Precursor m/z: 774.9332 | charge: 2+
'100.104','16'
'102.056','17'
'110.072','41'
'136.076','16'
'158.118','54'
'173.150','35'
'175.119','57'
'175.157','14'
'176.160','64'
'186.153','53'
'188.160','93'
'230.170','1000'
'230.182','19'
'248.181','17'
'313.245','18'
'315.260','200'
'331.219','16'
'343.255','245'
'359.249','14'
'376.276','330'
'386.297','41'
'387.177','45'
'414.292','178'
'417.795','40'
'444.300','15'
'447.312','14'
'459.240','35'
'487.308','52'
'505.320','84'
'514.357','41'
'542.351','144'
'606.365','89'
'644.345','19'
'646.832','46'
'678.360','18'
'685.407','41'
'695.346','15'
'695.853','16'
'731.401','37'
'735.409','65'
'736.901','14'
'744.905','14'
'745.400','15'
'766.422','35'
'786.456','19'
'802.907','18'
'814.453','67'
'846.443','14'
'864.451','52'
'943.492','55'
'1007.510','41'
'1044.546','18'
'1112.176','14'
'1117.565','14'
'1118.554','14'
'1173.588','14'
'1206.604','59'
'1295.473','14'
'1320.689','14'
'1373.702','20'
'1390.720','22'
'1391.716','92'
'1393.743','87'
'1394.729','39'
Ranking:
#1 (tmt)-LAQE(me)EETEK(tmt) (prob. 90%)
Calculated mass: 1547.8448 Da
Explained intensity: 71%
Protein's organism: Mus musculus
Labelled peaks: y1 at 376.28, y2 at 505.32, y3 at 606.37, y4 at 735.41, y5 at 864.45, y6 at 1007.51, y8 at 1206.60, b1 at 343.26, b2 at 414.29, b3 at 542.35, b4 at 685.41, b5 at 814.45, b6 at 943.49, b7 at 1044.55, b8 at 1173.59, y1-NH3 at 359.25, y2-H2O at 487.31, y5-H2O at 846.44, y7-H2O at 1117.57, y7-NH3 at 1118.55, a1 at 315.26, a2 at 386.30, a3 at 514.36, a5 at 786.46, precursor-NH3++ at 766.42, imm. E at 102.06, intact tag at 230.17

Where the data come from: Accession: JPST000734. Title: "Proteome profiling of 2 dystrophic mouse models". Source organism: Mus musculus. Sample details: strain: C57BL/6 background; material: tibialis anterior muscle; health: mixed: healthy and Duchenne muscular dystrophy models; time: 16 weeks of age; multiplexed genotypes: wild type, mdx, mdx52 (3 mice each); fraction: IEF fraction 41. Peptides were produced with trypsin as the protease. Run on Q Exactive, fragmented with HCD.